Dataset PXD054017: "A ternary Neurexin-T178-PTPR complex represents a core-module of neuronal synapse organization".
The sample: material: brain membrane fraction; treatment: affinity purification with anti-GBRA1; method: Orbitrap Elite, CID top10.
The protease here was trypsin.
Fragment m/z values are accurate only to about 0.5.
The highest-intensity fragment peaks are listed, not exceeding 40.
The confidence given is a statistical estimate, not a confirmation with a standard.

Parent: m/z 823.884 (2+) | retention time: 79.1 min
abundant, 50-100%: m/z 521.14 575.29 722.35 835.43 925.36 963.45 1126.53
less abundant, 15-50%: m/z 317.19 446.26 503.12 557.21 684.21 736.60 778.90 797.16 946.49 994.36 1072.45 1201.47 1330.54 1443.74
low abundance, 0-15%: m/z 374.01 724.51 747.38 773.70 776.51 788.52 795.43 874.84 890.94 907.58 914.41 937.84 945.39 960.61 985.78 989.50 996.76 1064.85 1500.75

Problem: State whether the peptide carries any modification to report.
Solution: Yes. What should be reported: formylation on the N-terminus.

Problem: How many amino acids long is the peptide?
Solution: 13 amino acid residues.

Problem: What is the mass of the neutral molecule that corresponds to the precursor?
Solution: (m/z − 1.00728) × 2 = 1645.753 Da.

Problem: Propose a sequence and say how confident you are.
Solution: [Formyl]-FTDEYQLFEELGK
Confidence in the match: very likely, 90%
Competing matches: none

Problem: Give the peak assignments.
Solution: 317.19 [y3], 446.26 [y4], 575.29 [y5], 722.35 [y6], 835.43 [y7], 963.45 [y8], 1126.53 [y9], 736.60 [y12++], 521.14 [b4], 684.21 [b5], 925.36 [b7], 1072.45 [b8], 1201.47 [b9], 1330.54 [b10], 1443.74 [b11], 1500.75 [b12], 557.21 [y5-H2O], 945.39 [y8-H2O], 946.49 [y8-NH3], 374.01 [b3-H2O], 503.12 [b4-H2O]